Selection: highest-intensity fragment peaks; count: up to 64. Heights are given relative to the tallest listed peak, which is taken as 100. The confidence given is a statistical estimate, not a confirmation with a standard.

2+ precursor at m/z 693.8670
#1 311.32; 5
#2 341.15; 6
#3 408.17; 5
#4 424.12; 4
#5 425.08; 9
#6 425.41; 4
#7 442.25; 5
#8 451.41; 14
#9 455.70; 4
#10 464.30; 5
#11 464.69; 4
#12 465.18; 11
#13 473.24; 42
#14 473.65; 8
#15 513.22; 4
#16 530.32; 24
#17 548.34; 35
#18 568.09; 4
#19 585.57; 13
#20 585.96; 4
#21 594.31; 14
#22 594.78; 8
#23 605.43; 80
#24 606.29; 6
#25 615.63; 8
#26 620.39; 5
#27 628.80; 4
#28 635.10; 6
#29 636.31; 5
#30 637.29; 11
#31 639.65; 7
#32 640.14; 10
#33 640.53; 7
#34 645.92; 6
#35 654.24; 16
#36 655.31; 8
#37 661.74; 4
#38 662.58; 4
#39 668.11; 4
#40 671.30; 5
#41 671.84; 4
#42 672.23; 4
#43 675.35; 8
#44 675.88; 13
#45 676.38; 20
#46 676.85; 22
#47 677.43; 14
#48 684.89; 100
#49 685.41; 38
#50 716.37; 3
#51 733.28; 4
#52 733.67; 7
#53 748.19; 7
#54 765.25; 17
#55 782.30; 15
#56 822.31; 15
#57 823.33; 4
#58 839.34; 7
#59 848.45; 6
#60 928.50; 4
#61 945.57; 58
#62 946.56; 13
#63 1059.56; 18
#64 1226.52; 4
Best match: QAQNPDQGPK[+304.2071] (prob. 99%)
Molecular formula: C52[13C]7H96N16[15N]2O20
Precursor error: -2.1 ppm
Explained intensity: 63%
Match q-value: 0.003
Source protein: Adaptin ear-binding coat-associated protein 2 (NECAP2, Q9NVZ3)
Residues whose order the peaks leave open: Q1-A2
Peaks accounted for: 424.12 = b4-H2O; 425.08 = b4-NH3 or y5^2; 442.25 = b4; 451.41 = y1; 473.24 = y6^2; 530.32 = y2-H2O or y7^2; 548.34 = y2; 594.31 = y8^2; 605.43 = y3; 606.29 = y3 iso1; 637.29 = b6-NH3; 654.24 = b6; 655.31 = b6 iso1; 684.89 = precursor-H2O^2; 716.37 = y4-NH3; 765.25 = b7-NH3; 782.30 = b7; 822.31 = b8-NH3; 823.33 = b8-NH3 iso1; 839.34 = b8; 848.45 = y5; 928.50 = y6-NH3; 945.57 = y6; 946.56 = y6 iso1; 1059.56 = y7

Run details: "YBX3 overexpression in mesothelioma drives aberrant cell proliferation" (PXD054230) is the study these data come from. Species of origin: Homo sapiens. Conditions of this sample: material: cultured cells; mixed conditions: mesothelioma patient-derived cell lines 7T, 8T, 13T and healthy primary control cells. The sample was digested using trypsin. Which instrument and fragmentation? Orbitrap Fusion Lumos and CID. The fragment scans are low resolution (about ±0.5 m/z).